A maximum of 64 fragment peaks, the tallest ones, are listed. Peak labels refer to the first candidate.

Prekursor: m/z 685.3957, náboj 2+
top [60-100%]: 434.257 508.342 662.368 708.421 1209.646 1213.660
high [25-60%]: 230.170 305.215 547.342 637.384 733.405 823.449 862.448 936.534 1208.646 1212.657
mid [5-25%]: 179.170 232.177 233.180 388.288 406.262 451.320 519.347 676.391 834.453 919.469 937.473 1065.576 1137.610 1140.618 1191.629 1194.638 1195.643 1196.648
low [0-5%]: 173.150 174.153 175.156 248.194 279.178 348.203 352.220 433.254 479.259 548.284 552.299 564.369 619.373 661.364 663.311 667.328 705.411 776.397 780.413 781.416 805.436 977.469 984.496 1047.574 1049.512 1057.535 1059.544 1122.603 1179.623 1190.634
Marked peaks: y1 at 451.320, y2 at 508.342, y3 at 637.384, y4 at 708.421, y5 at 823.449, y6 at 936.534, b1 at 434.257, b2 at 547.342, b3 at 662.368, b4 at 733.405, b5 at 862.448, b6 at 919.469, y3-H2O at 619.373, y5-H2O at 805.436, a1 at 406.262, a2 at 519.347, a4 at 705.411, a5 at 834.453, parent-H2O 2+ at 676.391, intact tag at 305.215
First choice: (tmtpro)-EIDAEGK(tmtpro) [99%]
PTMs: a TMTpro tag on the N-terminus and a TMTpro tag on K7
Chemical formula: C47[13C]14H102N10[15N]4O20
Precursor error: +1.6 ppm
Explained intensity: 58%
Bonds covered: 6 of 6
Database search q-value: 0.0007
Taxon: Homo sapiens
Observed mass: 1368.777 Da

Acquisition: Sample details: organism: Homo sapiens; influenza A virus; strain: A549; material: cells; fraction: F13. The sample was digested using trypsin. Fragmented using HCD.